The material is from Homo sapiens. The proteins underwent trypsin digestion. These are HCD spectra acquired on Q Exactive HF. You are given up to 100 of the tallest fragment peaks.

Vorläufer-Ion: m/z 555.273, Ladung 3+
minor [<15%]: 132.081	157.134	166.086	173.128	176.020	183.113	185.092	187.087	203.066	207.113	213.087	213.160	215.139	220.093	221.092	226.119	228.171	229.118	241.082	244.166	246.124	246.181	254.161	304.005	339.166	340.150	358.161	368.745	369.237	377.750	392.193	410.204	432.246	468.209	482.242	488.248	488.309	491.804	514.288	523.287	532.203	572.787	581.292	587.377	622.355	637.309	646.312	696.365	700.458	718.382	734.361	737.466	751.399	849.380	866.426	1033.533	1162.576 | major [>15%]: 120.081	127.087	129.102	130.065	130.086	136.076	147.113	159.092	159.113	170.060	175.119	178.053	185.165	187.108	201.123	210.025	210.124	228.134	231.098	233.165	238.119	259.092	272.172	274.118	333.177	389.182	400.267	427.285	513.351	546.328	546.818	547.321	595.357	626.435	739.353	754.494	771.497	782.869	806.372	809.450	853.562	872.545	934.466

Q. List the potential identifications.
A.
* VSWEEVKNEMVGEK: 99%

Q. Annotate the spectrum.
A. 147.113 is y1 +K | 333.177 is y3 +GE | 432.246 is y4 +V | 806.372 is y7 +NEM | 934.466 is y8 +K | 1033.533 is y9 +V | 1162.576 is y10 +E | 646.312 is y11++ +E | 739.353 is y12++ +W | 782.869 is y13++ +S | 187.108 is b2 +VS | 129.102 is y1-H2O | 130.086 is y1-NH3 | 572.787 is y10-H2O++ | 637.309 is y11-H2O++ | 159.113 is a2 | 159.092 is immonium W

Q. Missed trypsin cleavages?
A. Yes: after K7 (1 in all).

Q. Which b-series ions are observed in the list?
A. b2.

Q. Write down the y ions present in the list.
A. y1, y3, y4, y7, y8, y9, y10, y11, y12 and y13.